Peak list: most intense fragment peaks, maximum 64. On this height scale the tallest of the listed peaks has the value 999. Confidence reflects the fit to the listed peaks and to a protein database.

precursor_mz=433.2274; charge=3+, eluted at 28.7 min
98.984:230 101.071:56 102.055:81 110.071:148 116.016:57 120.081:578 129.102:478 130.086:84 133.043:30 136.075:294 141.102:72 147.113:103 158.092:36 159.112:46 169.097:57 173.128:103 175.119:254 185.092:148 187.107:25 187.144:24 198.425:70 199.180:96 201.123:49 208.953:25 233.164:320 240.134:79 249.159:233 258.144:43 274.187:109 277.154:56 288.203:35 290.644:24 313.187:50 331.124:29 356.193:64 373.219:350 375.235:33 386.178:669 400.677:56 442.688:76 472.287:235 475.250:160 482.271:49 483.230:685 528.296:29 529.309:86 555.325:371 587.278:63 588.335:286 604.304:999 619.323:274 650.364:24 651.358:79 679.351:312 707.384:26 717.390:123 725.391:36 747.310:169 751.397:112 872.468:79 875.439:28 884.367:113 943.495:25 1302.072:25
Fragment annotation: 175.119 y(1) | 373.219 y(3) | 472.287 y(4) | 619.323 y(5) | 386.178 b(3) | 483.230 b(4) | 290.644 b(5)(2+) | 679.351 b(6) | 158.092 y(1)-NH3 | 356.193 y(3)-NH3 | 555.325 y(5)-CH4SO | 651.358 a(6)
ID: RNDPPVM(ox)VPTR
Assignment confidence: high
Next best: nothing close
PTMs: oxidation on M7 | Calculated mass: 1296.6609 Da | Precursor error: -0.4 ppm | Intensity explained: 34% | Bond coverage: 7 of 10 | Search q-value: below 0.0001 | Order not fixed by the main ion series: R1-D3, P9-T10

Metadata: The sample was prepared from Schistosoma mansoni. Experimental condition: material: esophageal fragment of adult worm; time: adult, 45 days after mouse infection. The sample was digested using trypsin. Measurements were performed with Q Exactive HF as the instrument.